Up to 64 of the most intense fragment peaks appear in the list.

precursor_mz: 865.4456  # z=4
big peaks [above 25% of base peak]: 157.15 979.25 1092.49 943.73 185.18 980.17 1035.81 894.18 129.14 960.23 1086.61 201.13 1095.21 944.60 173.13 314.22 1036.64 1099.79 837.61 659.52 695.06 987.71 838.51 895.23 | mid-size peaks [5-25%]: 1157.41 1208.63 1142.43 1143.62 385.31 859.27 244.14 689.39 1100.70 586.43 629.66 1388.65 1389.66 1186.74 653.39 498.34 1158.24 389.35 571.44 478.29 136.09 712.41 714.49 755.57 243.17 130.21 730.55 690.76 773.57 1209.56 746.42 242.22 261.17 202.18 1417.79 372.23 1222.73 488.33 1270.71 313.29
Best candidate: AIEALKEFNEDGALAVLQQFKDSDLSHVQNK picked at isotope +1 [80%]; else anything else [20%]
Fragment annotation: 129.14 = y1-H2O | 157.15 = a2 | 185.18 = b2 | 243.17 = y2-H2O | 244.14 = y2-NH3 | 261.17 = y2 | 313.29 = y5 2+ | 314.22 = b3 | 372.23 = y3-NH3 | 385.31 = b4 | 389.35 = y3 | 488.33 = y4 | 498.34 = b5 | 629.66 = y16 3+ | 653.39 = y17 3+ | 659.52 = b12 2+ | 690.76 = y18 3+ | 695.06 = b13 2+ | 712.41 = y6 | 714.49 = y19 3+ | 755.57 = b7 | 773.57 = y13 2+ | 837.61 = y14 2+ | 894.18 = y15 2+ | 943.73 = y16 2+ | 979.25 = y17 2+ | 987.71 = y26 3+ | 1035.81 = y18 2+ | 1099.79 = y20 2+ | 1142.43 = y10 | 1157.41 = y21 2+ | 1270.71 = y11 | 1388.65 = b13 | 1389.66 = b13 M+1 | 1417.79 = y12

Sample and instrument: Organism of origin: Homo sapiens. Recorded for this sample: strain: HEK; material: cell lysate; extract: GFP-Trap immunoprecipitation, on-bead trypsin/LysC digest; time: 2 days after transfection. The protease used was trypsin. These are HCD spectra acquired on Orbitrap Fusion. Fragment masses are of low resolution, good to about 0.5 m/z.